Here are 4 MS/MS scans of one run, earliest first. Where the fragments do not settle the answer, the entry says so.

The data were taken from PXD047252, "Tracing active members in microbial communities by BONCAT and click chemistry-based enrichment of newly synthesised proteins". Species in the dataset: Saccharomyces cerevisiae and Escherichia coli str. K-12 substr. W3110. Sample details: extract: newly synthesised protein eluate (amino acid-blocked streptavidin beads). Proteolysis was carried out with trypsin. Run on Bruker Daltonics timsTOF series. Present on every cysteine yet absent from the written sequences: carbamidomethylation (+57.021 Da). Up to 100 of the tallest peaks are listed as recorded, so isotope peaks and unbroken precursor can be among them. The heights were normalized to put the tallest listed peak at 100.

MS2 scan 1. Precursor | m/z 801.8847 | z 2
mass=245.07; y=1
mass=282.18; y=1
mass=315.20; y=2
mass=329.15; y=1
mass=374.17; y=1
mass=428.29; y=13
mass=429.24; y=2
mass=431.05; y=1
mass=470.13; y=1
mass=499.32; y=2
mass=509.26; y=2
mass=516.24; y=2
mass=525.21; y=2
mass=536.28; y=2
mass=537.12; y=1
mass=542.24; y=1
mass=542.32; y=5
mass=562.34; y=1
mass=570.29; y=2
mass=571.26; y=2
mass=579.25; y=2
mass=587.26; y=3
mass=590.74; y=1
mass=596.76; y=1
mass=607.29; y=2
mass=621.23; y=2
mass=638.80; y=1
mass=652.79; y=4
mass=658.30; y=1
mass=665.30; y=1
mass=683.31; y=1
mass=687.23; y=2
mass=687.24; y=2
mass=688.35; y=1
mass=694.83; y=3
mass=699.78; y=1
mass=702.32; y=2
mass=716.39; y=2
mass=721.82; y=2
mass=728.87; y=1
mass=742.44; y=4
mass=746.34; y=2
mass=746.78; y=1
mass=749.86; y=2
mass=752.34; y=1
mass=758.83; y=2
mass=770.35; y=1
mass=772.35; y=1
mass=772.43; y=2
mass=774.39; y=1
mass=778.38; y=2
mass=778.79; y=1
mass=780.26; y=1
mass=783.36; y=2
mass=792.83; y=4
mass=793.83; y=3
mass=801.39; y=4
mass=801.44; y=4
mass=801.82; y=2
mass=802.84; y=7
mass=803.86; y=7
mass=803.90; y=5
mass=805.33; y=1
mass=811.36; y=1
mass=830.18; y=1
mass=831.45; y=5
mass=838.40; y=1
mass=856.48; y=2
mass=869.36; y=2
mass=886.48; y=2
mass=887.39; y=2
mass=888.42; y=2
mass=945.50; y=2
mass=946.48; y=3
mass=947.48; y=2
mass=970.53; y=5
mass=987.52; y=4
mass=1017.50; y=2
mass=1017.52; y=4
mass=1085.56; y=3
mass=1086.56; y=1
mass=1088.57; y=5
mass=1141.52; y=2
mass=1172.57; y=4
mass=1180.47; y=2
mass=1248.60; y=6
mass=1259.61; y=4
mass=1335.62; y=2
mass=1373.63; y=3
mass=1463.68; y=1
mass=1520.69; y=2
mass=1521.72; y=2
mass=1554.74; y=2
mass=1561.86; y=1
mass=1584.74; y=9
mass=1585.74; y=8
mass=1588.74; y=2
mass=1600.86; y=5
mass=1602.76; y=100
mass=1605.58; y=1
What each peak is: 315.20 y3, 429.24 y4, 542.32 y5, 694.83 y13(2+), 742.44 y7, 752.34 y14(2+), 856.48 y8, 970.53 y9, 1085.56 y10, 1086.56 y10 M+1, 1172.57 y11, 1259.61 y12
Top hit: VDESSDNNSLLNPAK
Confidence in the match: good
Next best: none close
Chemical formula: C65H107N19O28; Theoretical neutral mass: 1601.7533 Da; Mass error: +1.0 ppm; Organism: Escherichia coli; Precursor neutral mass: 1601.755 Da; Order not shown by the fragments: S9-L10, P13-K15

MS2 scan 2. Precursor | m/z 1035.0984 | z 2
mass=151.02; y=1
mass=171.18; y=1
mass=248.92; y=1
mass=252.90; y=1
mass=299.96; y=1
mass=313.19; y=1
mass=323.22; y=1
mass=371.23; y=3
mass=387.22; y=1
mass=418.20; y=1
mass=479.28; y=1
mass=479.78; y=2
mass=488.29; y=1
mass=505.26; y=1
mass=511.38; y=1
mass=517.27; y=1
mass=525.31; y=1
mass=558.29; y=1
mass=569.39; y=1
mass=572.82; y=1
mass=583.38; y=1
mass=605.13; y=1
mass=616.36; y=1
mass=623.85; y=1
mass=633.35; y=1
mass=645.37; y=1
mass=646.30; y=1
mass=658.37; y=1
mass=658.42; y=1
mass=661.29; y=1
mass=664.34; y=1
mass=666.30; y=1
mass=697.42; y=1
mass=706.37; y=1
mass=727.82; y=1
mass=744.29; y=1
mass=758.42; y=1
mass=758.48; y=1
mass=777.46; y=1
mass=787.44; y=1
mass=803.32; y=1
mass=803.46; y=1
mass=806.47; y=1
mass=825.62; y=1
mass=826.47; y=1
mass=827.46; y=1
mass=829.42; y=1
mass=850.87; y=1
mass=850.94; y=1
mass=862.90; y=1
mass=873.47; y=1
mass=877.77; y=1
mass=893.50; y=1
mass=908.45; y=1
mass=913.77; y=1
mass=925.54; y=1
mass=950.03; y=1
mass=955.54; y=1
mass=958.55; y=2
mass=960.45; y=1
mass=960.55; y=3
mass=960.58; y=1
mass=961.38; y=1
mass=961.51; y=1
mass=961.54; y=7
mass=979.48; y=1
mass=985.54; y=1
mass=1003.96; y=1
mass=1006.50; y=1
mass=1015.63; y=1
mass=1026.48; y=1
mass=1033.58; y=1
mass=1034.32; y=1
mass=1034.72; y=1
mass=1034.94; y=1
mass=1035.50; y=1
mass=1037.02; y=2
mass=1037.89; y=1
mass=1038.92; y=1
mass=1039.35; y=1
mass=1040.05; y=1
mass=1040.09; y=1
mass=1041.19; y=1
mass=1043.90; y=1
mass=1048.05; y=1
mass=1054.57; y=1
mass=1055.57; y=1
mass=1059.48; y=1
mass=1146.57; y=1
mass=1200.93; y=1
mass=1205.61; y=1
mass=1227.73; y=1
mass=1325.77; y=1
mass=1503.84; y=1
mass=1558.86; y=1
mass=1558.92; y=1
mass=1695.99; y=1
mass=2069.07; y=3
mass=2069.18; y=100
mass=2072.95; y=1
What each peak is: 505.26 y4, 633.35 y5, 697.42 b7, 803.46 y7, 826.47 b8, 893.50 y16(2+), 925.54 b9, 950.03 y17(2+), 1015.63 y9, 1054.57 b10, 1558.86 y14, 2069.18 p
Top hit: GIIKVGEEVEIVGIKETQK
Confidence in the match: tentative
Next best: none close
Precursor neutral mass: 2068.182 Da

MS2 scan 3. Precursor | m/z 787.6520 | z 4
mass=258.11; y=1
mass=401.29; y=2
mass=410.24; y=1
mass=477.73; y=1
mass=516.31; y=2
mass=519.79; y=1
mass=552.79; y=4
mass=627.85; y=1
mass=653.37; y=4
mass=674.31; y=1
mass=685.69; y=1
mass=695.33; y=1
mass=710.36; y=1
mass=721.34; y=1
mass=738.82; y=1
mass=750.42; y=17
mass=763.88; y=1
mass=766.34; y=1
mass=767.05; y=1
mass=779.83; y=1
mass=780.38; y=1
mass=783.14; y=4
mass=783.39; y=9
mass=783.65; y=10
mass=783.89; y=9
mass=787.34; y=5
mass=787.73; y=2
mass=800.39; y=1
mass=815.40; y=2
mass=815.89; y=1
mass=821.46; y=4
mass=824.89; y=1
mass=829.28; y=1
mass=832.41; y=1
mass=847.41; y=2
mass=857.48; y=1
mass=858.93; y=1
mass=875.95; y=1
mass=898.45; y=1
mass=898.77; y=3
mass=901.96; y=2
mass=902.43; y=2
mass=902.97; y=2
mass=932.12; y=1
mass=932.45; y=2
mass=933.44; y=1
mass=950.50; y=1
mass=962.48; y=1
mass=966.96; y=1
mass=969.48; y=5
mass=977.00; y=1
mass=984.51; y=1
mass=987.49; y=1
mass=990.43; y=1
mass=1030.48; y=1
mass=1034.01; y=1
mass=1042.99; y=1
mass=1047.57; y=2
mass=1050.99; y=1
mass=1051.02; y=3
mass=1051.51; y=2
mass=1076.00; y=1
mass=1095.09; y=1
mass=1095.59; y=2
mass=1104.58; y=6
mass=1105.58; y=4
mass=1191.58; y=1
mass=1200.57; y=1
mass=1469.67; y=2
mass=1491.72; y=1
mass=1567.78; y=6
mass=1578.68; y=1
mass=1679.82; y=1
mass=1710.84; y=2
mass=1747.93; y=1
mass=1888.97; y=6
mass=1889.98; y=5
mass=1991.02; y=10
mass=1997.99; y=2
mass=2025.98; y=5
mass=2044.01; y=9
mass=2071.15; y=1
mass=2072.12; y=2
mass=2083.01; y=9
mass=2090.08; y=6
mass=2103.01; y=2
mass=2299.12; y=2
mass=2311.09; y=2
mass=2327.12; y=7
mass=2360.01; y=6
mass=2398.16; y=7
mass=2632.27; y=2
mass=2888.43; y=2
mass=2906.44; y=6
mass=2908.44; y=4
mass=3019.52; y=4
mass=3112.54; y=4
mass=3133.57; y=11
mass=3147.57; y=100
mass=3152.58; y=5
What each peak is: 401.29 y3, 516.31 y4, 552.79 y10(2+), 653.37 y5, 710.36 y13(2+), 750.42 y6, 783.14 p-18(4+), 783.39 p-17(4+), 783.65 p-17(4+) M+1, 783.89 p-17(4+) M+2, 815.40 b14(2+), 815.89 b14(2+) M+1, 821.46 y7, 832.41 b23(3+), 898.45 y24(3+), 950.50 y8, 969.48 y26(3+), 1047.57 y9, 1051.02 b19(2+), 1104.58 y10, 1105.58 y10 M+1, 1710.84 b15-18, 2025.98 b18-18, 2044.01 b18, 2083.01 b19-18, 2299.12 a21, 2327.12 b21, 2398.16 b22, 2632.27 b24, 2888.43 y26-18, 2906.44 y26, 3019.52 y27, 3147.57 p
Top hit: QLNVFEGERVERGDVISDGPEAPHDILR
Confidence in the match: good
Next best: none close
Chemical formula: C135H215N41O46; Theoretical neutral mass: 3146.5745 Da; Mass error: +1.4 ppm; Organism: Escherichia coli; Precursor neutral mass: 3146.579 Da; Order not shown by the fragments: N3-V4, F5-D14, I16-D18, I26-R28

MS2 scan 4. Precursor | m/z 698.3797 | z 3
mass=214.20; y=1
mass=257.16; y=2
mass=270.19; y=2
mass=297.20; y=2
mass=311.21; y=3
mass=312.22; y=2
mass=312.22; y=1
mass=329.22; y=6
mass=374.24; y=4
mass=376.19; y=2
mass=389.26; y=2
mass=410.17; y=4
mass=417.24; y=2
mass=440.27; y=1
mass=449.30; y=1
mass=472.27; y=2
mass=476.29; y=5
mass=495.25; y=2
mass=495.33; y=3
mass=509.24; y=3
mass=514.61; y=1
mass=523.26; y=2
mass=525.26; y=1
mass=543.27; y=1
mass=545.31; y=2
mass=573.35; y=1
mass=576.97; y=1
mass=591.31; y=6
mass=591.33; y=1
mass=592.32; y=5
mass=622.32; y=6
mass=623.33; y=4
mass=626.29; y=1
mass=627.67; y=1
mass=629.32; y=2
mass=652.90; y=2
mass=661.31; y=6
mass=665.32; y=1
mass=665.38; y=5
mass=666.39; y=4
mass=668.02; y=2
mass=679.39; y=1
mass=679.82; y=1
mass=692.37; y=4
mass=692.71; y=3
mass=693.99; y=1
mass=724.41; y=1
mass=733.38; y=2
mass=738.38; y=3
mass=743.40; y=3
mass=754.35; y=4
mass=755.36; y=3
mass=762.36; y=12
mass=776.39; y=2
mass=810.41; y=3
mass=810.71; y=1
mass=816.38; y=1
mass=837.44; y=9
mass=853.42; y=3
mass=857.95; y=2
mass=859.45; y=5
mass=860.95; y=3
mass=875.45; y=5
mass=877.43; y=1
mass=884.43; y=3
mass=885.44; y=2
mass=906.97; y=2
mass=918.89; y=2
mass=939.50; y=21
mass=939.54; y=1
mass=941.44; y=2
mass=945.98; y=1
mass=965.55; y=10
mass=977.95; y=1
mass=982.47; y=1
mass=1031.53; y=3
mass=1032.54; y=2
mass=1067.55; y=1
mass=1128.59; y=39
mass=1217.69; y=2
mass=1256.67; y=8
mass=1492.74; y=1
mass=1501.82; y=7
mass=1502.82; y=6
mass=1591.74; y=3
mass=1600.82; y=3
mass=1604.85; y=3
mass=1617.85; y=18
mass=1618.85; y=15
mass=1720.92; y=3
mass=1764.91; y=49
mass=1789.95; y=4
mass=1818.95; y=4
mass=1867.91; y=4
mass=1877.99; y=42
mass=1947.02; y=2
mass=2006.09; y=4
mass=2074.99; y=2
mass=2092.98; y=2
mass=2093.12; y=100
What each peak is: 257.16 y2-18, 311.21 b3-18, 329.22 b3, 374.24 y3, 376.19 int IFD, 410.17 int FDF, 476.29 b4, 509.24 int FDFV, 591.31 b5, 592.32 b5 M+1, 661.31 y6, 692.37 p-18(3+), 692.71 p-17(3+), 738.38 b6, 743.40 y14-17(2+), 762.36 y7, 837.44 b7, 875.45 y8, 939.50 y17(2+), 965.55 b8, 1031.53 y10, 1032.54 y10 M+1, 1128.59 y11, 1256.67 y12, 1600.82 y15-17, 1604.85 b15, 1617.85 y15, 1618.85 y15 M+1, 1764.91 y16, 1818.95 b17, 1877.99 y17, 1947.02 b18, 2006.09 y18, 2093.12 p
Top hit: SKIFDFVKPGVITGDDVQK
Confidence in the match: firm
Next best: none close
Chemical formula: C96H153N23O29; Theoretical neutral mass: 2092.1205 Da; Mass error: -1.5 ppm; Organism: Escherichia coli; Precursor neutral mass: 2092.117 Da; Order not shown by the fragments: G10-V11, G14-D15